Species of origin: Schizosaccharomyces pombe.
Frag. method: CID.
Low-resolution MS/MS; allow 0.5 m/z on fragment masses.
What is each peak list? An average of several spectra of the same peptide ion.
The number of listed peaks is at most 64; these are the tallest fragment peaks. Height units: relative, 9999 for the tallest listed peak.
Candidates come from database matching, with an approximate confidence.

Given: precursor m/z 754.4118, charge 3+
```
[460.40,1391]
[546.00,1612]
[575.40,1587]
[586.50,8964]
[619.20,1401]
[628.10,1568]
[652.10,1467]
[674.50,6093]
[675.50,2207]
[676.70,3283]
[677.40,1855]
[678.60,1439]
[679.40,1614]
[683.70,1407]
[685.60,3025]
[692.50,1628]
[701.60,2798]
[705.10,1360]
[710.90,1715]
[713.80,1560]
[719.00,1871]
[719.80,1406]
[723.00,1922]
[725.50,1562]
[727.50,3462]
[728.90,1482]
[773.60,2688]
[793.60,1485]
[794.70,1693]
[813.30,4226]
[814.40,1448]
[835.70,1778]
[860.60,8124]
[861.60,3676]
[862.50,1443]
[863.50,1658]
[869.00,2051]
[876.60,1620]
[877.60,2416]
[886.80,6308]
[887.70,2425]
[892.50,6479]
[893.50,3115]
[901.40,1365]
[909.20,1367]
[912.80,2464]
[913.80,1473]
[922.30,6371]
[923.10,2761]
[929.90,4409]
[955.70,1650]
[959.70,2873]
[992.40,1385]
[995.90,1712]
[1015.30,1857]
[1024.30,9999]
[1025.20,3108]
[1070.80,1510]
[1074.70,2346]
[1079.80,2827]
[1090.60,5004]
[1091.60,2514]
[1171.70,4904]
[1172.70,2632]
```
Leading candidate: LTGM[Oxidation]AFRVPTPDVSVVDLTVK, probability 99%
Mods: oxidation on M4; Calculated monoisotopic mass: 2260.2137 Da; Bond coverage: 13 of 20
Identified fragments: 460.40 [y4+]; 546.00 [b10++]; 575.40 [y5+]; 586.50 [y11++]; 652.10 [b12++]; 674.50 [y6+]; 675.50 [y6+ 13C]; 685.60 [y13++]; 701.60 [b13++]; 773.60 [y7+]; 794.70 [b15++]; 813.30 [y15++]; 860.60 [y8+]; 861.60 [y8+ 13C]; 886.80 [y16++]; 892.50 [b8+]; 893.50 [b8+ 13C]; 922.30 [y17++]; 959.70 [y9+]; 995.90 [y18++]; 1024.30 [y19++]; 1074.70 [y10+ or y20++]; 1090.60 [b10+]; 1091.60 [b10+ 13C]; 1171.70 [y11+]; 1172.70 [y11+ 13C]